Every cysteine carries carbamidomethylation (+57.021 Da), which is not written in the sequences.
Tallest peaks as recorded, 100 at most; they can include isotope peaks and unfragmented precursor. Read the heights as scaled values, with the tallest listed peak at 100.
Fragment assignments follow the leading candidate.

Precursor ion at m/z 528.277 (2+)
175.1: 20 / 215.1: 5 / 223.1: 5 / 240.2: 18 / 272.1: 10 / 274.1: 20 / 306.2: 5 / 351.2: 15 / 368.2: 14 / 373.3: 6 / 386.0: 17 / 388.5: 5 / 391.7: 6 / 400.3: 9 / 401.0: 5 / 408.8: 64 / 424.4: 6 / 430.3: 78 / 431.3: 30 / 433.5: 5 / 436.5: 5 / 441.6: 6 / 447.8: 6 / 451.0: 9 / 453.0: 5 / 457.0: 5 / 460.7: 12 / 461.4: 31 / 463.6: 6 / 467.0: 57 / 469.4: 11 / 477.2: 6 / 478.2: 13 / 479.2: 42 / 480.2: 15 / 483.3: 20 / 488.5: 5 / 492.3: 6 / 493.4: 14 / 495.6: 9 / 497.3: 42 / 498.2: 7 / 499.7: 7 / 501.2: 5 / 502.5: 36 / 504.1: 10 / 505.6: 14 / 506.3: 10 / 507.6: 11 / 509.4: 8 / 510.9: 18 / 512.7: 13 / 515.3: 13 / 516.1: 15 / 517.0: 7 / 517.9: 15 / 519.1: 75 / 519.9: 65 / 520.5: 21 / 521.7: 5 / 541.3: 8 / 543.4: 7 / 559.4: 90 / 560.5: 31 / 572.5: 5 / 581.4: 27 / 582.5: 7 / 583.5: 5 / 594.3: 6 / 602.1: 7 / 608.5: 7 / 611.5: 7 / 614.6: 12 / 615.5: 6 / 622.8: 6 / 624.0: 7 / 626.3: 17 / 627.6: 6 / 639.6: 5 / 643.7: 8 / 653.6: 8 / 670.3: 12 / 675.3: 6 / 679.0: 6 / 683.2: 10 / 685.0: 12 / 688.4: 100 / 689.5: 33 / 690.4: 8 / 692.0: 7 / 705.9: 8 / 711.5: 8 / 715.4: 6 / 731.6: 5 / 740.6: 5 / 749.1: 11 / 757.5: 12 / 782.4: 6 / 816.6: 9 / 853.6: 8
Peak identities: 175.1 [y1], 223.1 [b2-NH3], 240.2 [b2], 274.1 [y2], 351.2 [b3-NH3], 368.2 [b3], 373.3 [y3], 408.8 [y7++], 430.3 [y4], 431.3 [y4 isotope], 497.3 [b4], 498.2 [b4 isotope], 519.1 [prec-H2O++], 541.3 [y5-H2O], 559.4 [y5], 560.5 [y5 isotope], 626.3 [b5], 670.3 [y6-H2O], 688.4 [y6], 689.5 [y6 isotope], 782.4 [b7], 816.6 [y7]
Putative peptide: (-17.03)-QQKEEGVVR
Confidence: near certain
Modified residues: cyclisation to pyroglutamate on the N-terminus; Calculated monoisotopic mass: 1054.5407 Da; Share of listed intensity explained: 44%; Cleavages seen: 7 of 8; Source protein: Uncharacterized protein (Tb08.5H5.480, Q57UJ2); Location: 457-465; Species: Trypanosoma brucei; Residues whose order the peaks leave open: Q1-Q2

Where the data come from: Sample source (organism): Trypanosoma brucei brucei TREU927. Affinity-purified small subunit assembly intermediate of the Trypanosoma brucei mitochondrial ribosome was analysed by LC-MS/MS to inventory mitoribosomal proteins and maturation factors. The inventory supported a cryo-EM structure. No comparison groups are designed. The enzyme used for digestion was trypsin. These spectra were measured on LTQ Orbitrap Elite. Fragment masses are of low resolution, good to about 0.5 m/z.